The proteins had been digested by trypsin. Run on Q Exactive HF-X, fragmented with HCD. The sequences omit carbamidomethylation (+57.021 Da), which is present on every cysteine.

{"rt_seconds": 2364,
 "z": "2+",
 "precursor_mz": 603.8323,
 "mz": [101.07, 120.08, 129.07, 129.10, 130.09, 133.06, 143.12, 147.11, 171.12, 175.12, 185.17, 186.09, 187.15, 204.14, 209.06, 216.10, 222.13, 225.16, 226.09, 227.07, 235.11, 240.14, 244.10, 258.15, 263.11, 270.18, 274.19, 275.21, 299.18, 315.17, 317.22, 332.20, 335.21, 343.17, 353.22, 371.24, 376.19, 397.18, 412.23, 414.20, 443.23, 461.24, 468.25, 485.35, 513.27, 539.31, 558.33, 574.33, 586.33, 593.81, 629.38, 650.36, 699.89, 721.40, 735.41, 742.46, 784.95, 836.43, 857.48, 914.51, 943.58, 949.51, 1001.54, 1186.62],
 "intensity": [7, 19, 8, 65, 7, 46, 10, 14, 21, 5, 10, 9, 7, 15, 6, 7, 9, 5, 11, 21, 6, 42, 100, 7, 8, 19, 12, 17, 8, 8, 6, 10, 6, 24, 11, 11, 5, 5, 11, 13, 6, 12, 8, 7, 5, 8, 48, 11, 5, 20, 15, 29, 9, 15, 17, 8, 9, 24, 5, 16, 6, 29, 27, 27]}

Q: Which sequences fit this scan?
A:
1. EKLDFIEQGK (0.99)

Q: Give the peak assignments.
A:
mz,ion
129.10,y1-H2O
240.14,b2-H2O
949.51,y8
836.43,y7
120.08,F immonium
204.14,y2
721.40,y6
147.11,y1
461.24,y4
353.22,b3-H2O
574.33,y5
371.24,b3
332.20,y3
468.25,b4-H2O
315.17,y3-NH3
539.31,y9++
258.15,b2
101.07,Q immonium
130.09,y1-NH3
443.23,y4-H2O
376.19,int LDF

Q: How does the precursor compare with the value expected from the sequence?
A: m/z calculated: 603.8219. Resulting error: +17.3 ppm.